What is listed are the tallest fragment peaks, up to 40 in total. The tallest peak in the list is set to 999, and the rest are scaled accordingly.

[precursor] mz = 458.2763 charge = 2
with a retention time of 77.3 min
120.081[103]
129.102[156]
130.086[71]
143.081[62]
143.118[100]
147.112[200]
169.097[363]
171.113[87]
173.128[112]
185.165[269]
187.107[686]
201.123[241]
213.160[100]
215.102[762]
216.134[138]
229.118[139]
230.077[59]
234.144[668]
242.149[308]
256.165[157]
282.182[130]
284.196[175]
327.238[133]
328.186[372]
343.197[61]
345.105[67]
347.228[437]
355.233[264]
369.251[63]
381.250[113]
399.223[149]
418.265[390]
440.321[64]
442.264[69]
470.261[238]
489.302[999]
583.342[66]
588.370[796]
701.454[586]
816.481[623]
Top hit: VDLVAALSK - 99%
Modifications: none
Elemental formula: C41H74N10O13
Theoretical neutral mass: 914.5437 Da
Error: -6.1 ppm
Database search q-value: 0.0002
Residues whose order the peaks leave open: none
Identified fragments: 129.102 [y1-H2O], 130.086 [y1-NH3], 143.081 [internal-AA], 143.118 [internal-VA-CO], 147.112 [y1], 171.113 [internal-VA], 185.165 [internal-LV-CO], 187.107 [a2], 201.123 [y4-NH3^2+], 213.160 [internal-LV], 215.102 [b2], 216.134 [y2-H2O], 229.118 [internal-DL], 234.144 [y2], 242.149 [internal-VAA], 256.165 [internal-AAL], 284.196 [internal-LVA], 328.186 [b3], 343.197 [internal-AALS], 347.228 [y3], 355.233 [internal-LVAA], 399.223 [internal-DLVA], 418.265 [y4], 489.302 [y5], 588.370 [y6], 701.454 [y7], 816.481 [y8]

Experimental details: Sample source (organism): Marchantia polymorpha. Digest: trypsin. Measured on Orbitrap Exploris 480 (HCD).